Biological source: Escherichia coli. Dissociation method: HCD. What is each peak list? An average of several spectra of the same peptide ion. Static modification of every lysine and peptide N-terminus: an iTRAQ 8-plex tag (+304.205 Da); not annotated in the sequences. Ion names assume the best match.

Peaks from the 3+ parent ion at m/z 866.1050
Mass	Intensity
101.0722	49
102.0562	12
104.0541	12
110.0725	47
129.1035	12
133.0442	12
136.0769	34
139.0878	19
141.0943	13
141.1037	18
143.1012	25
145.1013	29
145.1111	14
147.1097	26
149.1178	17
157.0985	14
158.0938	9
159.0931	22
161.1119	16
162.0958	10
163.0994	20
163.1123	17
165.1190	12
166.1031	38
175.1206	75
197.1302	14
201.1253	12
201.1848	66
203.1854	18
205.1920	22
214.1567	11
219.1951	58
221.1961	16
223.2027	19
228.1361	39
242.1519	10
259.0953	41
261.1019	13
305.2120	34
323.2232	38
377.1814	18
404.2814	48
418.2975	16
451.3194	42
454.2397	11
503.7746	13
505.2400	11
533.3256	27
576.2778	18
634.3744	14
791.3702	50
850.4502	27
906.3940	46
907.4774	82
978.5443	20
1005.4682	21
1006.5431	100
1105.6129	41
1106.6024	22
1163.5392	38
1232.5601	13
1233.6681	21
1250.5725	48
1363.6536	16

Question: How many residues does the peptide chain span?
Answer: 22 residues in total.

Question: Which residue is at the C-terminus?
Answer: Residue: arginine (R).

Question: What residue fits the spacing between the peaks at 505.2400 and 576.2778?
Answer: Observed 71.0378, residue mass 71.0371, matched to alanine (A).

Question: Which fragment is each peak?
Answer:
175.12  y1+ +R
377.18  y3+ +SD
505.24  y4+ +Q
576.28  y5+ +A
791.37  y7+ +SQ
906.39  y8+ +D
1005.47  y9+ +V
1163.54  y11+ +GT
1250.57  y12+ +S
1363.65  y13+ +L
404.28  b1+ +V
533.33  b2+ +E
634.37  b3+ +T
850.45  b5+ +TD
907.48  b6+ +G
1006.54  b7+ +V
1105.61  b8+ +V
1233.67  b9+ +Q
158.09  y1-NH3+
1232.56  y12-H2O+
978.54  a7+
129.10  int(GV-CO)
157.10  int(GV)
201.13  int(LS)
214.16  int(QL-CO)
228.14  int(VQ)
242.15  int(QL)
101.07  imm Q
102.06  imm E
305.21  whole tag
1106.60  b8+ M+1

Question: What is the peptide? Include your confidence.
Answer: VETTDGVVQLSGTVDSQAQSDR (prob. 99%)

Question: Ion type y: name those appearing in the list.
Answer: y1, y3, y4, y5, y7, y8, y9, y11, y12 and y13.

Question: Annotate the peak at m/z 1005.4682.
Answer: m/z 1005.4682 is y9+: the last 9 residues (VDSQAQSDR), charge 1+.